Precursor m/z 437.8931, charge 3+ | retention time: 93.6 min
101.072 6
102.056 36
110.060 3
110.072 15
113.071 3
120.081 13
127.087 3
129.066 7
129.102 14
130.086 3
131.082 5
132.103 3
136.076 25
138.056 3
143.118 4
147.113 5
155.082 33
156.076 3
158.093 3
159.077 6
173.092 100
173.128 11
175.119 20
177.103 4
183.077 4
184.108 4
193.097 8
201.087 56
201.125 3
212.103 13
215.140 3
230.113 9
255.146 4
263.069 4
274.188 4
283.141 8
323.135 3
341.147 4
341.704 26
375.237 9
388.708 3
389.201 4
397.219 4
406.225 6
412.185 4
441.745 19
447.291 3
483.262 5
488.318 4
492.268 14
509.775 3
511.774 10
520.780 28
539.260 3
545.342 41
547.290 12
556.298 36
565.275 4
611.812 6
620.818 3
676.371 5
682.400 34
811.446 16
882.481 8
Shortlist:
1) AEAGTAEHGLTVR (0.99)
Mods: none
Backbone bonds with an ion: 12 of 12
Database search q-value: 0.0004
Neutral mass: 1310.657 Da
Residues the ladder does not order: none
Peaks accounted for: 175.119 is y1, 274.188 is y2, 375.237 is y3, 488.318 is y4, 545.342 is y5, 682.400 is y6, 341.704 is y6²⁺, 811.446 is y7, 406.225 is y7²⁺, 882.481 is y8, 441.745 is y8²⁺, 492.268 is y9²⁺, 520.780 is y10²⁺, 556.298 is y11²⁺, 620.818 is y12²⁺, 201.087 is b2, 158.093 is y1-NH3, 397.219 is y7-H2O²⁺, 483.262 is y9-H2O²⁺, 511.774 is y10-H2O²⁺, 547.290 is y11-H2O²⁺, 611.812 is y12-H2O²⁺, 183.077 is b2-H2O, 412.185 is b5-H2O, 173.092 is a2, 101.072 is AG-CO internal, 129.066 is AG internal, 131.082 is GT-CO internal, 159.077 is GT internal, 173.128 is TV-CO internal, 201.125 is TV internal, 212.103 is AGT-H2O internal, 215.140 is LT internal, 230.113 is AGT internal, 102.056 is imm E, 110.072 is imm H

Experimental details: Source organism: Marchantia polymorpha. The study sets up miniTurbo-based proximity biotin labelling in the liverwort Marchantia polymorpha, using the plasma membrane SNARE proteins MpSYP12A and MpSYP13B as baits. Streptavidin pulldowns are compared with a Myc co-immunoprecipitation approach to identify candidate interactors of each SNARE. Protease: trypsin. Mass spectrometer Q Exactive, fragmentation HCD.